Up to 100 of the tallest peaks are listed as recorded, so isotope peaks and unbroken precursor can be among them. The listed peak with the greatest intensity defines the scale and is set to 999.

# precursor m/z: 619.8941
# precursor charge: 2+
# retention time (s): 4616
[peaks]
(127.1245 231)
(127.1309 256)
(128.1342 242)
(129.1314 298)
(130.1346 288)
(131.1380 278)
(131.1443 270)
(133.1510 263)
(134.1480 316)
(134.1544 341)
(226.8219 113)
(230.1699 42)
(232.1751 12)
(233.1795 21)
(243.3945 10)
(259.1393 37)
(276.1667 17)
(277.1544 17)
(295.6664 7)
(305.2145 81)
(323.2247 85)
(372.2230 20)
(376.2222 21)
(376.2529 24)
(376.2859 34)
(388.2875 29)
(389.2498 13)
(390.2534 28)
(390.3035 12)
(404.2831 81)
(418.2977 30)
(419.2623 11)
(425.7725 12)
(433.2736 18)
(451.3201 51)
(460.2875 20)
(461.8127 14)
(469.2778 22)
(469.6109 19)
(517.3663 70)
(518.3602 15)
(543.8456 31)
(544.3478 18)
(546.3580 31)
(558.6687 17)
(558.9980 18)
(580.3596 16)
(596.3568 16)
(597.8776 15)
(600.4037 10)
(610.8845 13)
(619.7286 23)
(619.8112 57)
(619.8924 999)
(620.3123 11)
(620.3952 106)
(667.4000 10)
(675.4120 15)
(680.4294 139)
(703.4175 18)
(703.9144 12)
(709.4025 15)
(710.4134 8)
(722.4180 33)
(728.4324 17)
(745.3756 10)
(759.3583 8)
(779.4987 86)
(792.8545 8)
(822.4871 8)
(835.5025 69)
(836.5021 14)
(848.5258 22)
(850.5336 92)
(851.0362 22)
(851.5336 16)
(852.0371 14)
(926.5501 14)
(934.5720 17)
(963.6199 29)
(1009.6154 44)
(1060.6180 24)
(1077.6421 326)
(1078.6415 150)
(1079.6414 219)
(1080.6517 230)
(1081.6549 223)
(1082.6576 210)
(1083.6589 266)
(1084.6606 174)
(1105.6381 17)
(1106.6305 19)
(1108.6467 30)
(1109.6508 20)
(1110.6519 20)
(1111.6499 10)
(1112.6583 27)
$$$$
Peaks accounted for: 127.12 reporter, 127.13 reporter, 128.13 reporter, 129.13 reporter, 130.13 reporter, 131.14 reporter, 131.14 reporter, 133.15 reporter, 134.15 reporter, 134.15 reporter, 259.14 y2-NH3, 276.17 y2, 305.21 intact tag, 372.22 y3-NH3, 376.22 internal LYV, 376.29 a1, 389.25 y3, 404.28 b1, 460.29 y4, 517.37 b2, 610.88 parent-H2O++, 619.89 parent++, 620.40 parent++ isotope, 680.43 b3, 722.42 y6, 779.50 b4, 835.50 y7, 836.50 y7 isotope, 850.53 b5, 851.53 b5 isotope, 963.62 b6
Proposed sequence: [TMTpro]-VLYVALTR
Match confidence: near certain
Modified residues: a TMTpro tag on the N-terminus; Formula: C52[13C]7H100N12[15N]2O14; Calculated monoisotopic mass: 1237.7719 Da; Mass error: +1.4 ppm; Intensity explained: 61%; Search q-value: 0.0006; Source protein: DNA 3'-5' helicase (Bd3139, Q6MIL6); Position in protein: 738-745; Organism: Bdellovibrio bacteriovorus; Residues the ladder does not order: T7-R8

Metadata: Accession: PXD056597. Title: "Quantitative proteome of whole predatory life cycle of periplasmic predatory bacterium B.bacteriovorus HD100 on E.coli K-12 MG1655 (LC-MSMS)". Species of origin: Bdellovibrio bacteriovorus HD100. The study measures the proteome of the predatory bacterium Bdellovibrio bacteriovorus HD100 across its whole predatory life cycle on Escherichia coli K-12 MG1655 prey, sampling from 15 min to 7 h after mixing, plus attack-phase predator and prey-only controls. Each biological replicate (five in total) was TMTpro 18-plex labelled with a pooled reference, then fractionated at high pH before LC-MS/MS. Sample details: strain: HD100 and K-12 MG1655; material: cell pellet; genotype: wild type; medium: Ca/HEPES buffer. Peptides were produced with trypsin as the protease. The data come from Orbitrap Fusion Lumos.